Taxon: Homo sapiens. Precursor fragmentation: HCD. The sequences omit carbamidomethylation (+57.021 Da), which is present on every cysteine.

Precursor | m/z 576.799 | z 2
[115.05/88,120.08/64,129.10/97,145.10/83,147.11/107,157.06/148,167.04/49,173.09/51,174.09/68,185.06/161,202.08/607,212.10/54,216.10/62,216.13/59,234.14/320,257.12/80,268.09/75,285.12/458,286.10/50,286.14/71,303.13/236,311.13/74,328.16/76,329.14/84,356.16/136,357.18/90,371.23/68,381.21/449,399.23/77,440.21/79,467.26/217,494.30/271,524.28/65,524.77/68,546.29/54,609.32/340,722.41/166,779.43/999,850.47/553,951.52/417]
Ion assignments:
| m/z | ion |
|---|---|
| 147.11 | y(1) +K |
| 234.14 | y(2) +S |
| 381.21 | y(3) +F |
| 494.30 | y(4) +I |
| 609.32 | y(5) +D |
| 722.41 | y(6) +I |
| 779.43 | y(7) +G |
| 850.47 | y(8) +A |
| 951.52 | y(9) +T |
| 202.08 | b(2) +SN |
| 303.13 | b(3) +T |
| 129.10 | y(1)-H2O |
| 216.13 | y(2)-H2O |
| 467.26 | y(9)-H2O^2 |
| 524.28 | y(10)-H2O^2 |
| 524.77 | y(10)-NH3^2 |
| 185.06 | b(2)-NH3 |
| 285.12 | b(3)-H2O |
| 286.10 | b(3)-NH3 |
| 356.16 | b(4)-H2O |
| 174.09 | a(2) |
| 145.10 | int TA-CO |
| 173.09 | int TA |
| 216.10 | int NT |
| 286.14 | int GID |
| 357.18 | int AGID |
| 399.23 | int GIDI |
| 120.08 | Imm-F |
Top hit: SNTAGIDIFSK, 0.99
Modifications: none
Calculated monoisotopic mass: 1151.5823 Da
Explained intensity: 87%
Bonds covered: 9 of 10
From protein: Chloride intracellular channel protein 5 (CLIC5, Q9NZA1)
Observed mass: 1151.583 Da